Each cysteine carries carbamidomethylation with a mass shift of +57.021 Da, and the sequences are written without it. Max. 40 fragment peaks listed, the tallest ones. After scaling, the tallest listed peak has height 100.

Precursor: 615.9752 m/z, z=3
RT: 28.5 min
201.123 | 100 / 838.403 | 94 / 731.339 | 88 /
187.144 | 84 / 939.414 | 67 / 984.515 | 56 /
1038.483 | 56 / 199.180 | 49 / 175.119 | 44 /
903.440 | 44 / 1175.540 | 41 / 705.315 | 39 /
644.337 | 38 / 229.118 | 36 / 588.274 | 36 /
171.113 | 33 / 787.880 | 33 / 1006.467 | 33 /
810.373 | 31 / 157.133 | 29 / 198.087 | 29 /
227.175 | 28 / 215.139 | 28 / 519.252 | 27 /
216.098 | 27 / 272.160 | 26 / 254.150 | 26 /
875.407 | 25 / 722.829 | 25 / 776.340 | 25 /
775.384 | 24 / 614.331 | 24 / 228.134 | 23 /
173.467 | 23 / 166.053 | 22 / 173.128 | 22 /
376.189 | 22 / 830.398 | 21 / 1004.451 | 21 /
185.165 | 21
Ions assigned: 175.119 is y1 +R, 519.252 is y4 +TEN, 810.373 is y6 +YQ, 939.414 is y7 +E, 1038.483 is y8 +V, 1175.540 is y9 +H, 588.274 is y9(2+), 731.339 is y12(2+) +NTA, 787.880 is y13(2+) +I, 838.403 is y14(2+) +T, 171.113 is b2 +GI, 272.160 is b3 +T, 722.829 is y12-NH3(2+), 254.150 is b3-H2O, 187.144 is internal-IT-CO, 198.087 is internal-NT-H2O, 201.123 is internal-VE-CO, 215.139 is internal-IT, 216.098 is internal-NT, 228.134 is internal-IN, 229.118 is internal-VE
Top candidate: GITINTAHVEYQTENR
Probability correct: 0.99
Mods: none
Formula: C78H124N24O28
Precursor error: +1.1 ppm
Explained intensity: 63%
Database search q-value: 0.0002
Precursor neutral mass: 1844.904 Da
Order not fixed by the main ion series: G1-I2, N5-A7, Y11-Q12, T13-N15

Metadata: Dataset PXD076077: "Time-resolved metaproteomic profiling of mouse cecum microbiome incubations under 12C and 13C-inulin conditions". Digested with trypsin. Run on Orbitrap Fusion, fragmented with HCD.